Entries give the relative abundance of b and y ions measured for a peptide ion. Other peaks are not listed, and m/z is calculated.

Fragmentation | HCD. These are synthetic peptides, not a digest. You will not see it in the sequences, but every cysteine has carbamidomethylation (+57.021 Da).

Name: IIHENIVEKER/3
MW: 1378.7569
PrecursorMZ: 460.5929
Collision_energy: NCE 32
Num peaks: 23
175.119 18 y1
216.632 2 y3²⁺
227.175 5 b2
281.153 2 y4²⁺
304.162 11 y2
304.164 11 b5²⁺
330.687 5 y5²⁺
364.234 8 b3
387.229 1 y6²⁺
432.257 28 y3
444.251 3 y7²⁺
493.277 5 b4
508.772 11 y8²⁺
561.299 78 y4
577.302 100 y9²⁺
607.320 34 b5
633.844 9 y10²⁺
660.367 37 y5
720.404 19 b6
773.452 8 y6
819.472 1 b7
887.495 30 y7
1016.537 25 y8

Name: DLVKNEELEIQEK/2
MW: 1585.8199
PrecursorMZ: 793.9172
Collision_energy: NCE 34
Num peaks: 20
147.113 33 y1
229.118 100 b2
276.155 31 y2
328.187 12 b3
404.214 33 y3
517.298 36 y4
570.325 11 b5
630.328 19 y10²⁺
646.341 19 y5
679.862 10 y11²⁺
699.367 3 b6
759.425 19 y6
828.410 21 b7
888.467 13 y7
941.494 8 b8
1017.510 17 y8
1070.536 23 b9
1131.553 42 y9
1183.620 4 b10
1259.648 25 y10

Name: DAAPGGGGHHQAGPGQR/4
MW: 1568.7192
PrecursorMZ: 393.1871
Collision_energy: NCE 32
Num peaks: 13
175.119 36 y1
187.071 81 b2
229.130 16 y4²⁺
360.199 31 y3
425.718 18 y8²⁺
438.213 35 y14³⁺
457.252 35 y4
514.273 30 y5
579.779 11 y12²⁺
585.310 57 y6
608.290 100 y13²⁺
713.369 39 y7
850.428 34 y8

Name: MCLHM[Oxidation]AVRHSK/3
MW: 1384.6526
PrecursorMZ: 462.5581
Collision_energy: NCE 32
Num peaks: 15
147.113 74 y1
234.145 44 y2
292.078 41 b2
349.209 14 y6²⁺
371.204 22 y3
422.727 16 y7²⁺
491.256 100 y8²⁺
508.235 11 b8²⁺
527.305 28 y4
547.798 58 y9²⁺
576.765 17 b9²⁺
626.373 53 y5
627.813 90 y10²⁺
697.410 87 y6
844.446 26 y7

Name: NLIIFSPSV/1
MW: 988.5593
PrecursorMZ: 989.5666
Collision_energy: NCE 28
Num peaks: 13
205.118 3 y2
228.134 34 b2
302.171 53 y3
341.218 100 b3
389.203 25 y4
454.302 40 b4
536.271 6 y5
601.371 14 b5
649.356 7 y6
688.403 19 b6
762.440 1 y7
785.456 1 b7
872.488 1 b8